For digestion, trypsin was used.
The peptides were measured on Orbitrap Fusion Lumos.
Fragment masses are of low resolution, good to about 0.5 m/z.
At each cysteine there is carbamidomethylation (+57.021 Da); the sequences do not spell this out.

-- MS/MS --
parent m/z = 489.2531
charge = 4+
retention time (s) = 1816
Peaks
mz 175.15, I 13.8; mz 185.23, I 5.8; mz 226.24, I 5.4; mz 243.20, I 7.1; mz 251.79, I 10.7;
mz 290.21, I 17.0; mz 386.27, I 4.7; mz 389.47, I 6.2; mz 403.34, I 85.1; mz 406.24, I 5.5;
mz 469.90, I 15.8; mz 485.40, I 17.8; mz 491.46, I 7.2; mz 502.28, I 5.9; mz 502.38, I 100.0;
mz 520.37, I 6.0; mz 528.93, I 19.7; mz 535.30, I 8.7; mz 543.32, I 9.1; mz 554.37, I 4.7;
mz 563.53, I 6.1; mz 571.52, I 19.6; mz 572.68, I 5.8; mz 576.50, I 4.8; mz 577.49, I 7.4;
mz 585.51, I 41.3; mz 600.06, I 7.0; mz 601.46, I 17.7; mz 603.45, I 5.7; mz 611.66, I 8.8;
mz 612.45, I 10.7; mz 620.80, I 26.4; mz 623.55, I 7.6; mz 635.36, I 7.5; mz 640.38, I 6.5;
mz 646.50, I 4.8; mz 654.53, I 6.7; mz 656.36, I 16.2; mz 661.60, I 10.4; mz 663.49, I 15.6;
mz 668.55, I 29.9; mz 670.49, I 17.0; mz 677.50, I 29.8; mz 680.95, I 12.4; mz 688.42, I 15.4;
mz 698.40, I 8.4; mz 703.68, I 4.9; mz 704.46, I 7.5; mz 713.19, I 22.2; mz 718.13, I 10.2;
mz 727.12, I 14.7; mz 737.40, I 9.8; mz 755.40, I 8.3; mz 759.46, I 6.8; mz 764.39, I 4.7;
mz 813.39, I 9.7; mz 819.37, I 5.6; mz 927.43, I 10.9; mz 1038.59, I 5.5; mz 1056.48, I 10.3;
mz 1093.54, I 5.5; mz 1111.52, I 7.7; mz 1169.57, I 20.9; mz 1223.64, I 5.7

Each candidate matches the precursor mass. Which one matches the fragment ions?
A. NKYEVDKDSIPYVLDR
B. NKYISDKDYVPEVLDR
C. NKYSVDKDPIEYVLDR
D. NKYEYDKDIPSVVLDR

It is D, NKYEYDKDIPSVVLDR.

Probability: 99%
Assigned peaks:
502.38  y4
403.34  y3
585.51  b9 2+
668.55  b11-H2O 2+
677.50  b11 2+
1169.57  b9
528.93  b8 2+
571.52  y10 2+ or y14 3+
601.46  y5
670.49  y6-H2O
290.21  y2
688.42  y6
727.12  b12 2+
175.15  y1
251.79  y4 2+
1056.48  b8
718.13  b12-H2O 2+
813.39  b6
535.30  b4
698.40  b5
243.20  b2
406.24  b3
1038.59  b8-H2O
226.24  b2-NH3
576.50  b9-H2O 2+
386.27  y3-NH3